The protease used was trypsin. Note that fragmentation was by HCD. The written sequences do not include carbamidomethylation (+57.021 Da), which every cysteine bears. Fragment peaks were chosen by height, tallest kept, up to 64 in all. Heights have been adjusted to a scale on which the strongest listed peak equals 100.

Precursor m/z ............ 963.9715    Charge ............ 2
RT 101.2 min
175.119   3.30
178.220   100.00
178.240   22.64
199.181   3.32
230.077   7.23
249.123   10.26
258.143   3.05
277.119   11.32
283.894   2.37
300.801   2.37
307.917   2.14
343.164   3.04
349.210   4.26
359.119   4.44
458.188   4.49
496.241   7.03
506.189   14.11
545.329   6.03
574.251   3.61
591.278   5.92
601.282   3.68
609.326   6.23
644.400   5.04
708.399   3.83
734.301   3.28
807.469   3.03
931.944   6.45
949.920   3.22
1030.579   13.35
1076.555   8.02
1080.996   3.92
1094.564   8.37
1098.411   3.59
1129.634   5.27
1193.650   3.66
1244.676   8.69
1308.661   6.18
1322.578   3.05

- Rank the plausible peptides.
  1) FENDIDVGTEVVLM(+15.99)TTK (confidence 99%)

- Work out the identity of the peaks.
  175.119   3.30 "none"
178.220   100.00 "none"
178.240   22.64 "none"
199.181   3.32 "none"
230.077   7.23 "none"
249.123   10.26 "a2"
258.143   3.05 "int VGT"
277.119   11.32 "b2"
283.894   2.37 "none"
300.801   2.37 "none"
307.917   2.14 "none"
343.164   3.04 "int NDI"
349.210   4.26 "y3"
359.119   4.44 "int END"
458.188   4.49 "int NDID"
496.241   7.03 "y4"
506.189   14.11 "b4"
545.329   6.03 "y5-CH4SO"
574.251   3.61 "none"
591.278   5.92 "none"
601.282   3.68 "none"
609.326   6.23 "y5"
644.400   5.04 "y6-CH4SO"
708.399   3.83 "y6"
734.301   3.28 "b6"
807.469   3.03 "y7"
931.944   6.45 "none"
949.920   3.22 "none"
1030.579   13.35 "y10-CH4SO"
1076.555   8.02 "y10-H2O"
1080.996   3.92 "none"
1094.564   8.37 "y10"
1098.411   3.59 "none"
1129.634   5.27 "none"
1193.650   3.66 "y11"
1244.676   8.69 "y12-CH4SO"
1308.661   6.18 "y12"
1322.578   3.05 "none"